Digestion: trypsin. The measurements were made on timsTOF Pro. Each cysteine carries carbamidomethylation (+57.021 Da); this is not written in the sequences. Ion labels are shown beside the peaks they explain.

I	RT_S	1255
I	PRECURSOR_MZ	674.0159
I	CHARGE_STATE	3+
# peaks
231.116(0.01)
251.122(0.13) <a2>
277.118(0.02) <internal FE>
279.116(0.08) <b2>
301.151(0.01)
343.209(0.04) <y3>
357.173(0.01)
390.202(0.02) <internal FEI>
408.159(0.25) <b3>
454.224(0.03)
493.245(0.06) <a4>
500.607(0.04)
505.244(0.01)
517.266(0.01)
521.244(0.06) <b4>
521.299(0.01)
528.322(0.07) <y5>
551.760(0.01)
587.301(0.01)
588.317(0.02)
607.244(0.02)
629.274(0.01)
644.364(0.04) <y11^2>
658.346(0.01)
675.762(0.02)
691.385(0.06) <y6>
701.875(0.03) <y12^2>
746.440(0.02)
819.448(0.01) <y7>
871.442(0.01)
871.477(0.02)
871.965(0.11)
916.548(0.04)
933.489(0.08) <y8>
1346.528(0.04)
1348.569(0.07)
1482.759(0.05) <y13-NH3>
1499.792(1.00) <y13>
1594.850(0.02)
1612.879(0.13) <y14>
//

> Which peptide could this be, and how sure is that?
MFEIPDIQLNQYGKPAR, 99%

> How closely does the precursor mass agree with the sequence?
The calculated m/z comes out at 674.0155, for an error of +0.5 ppm.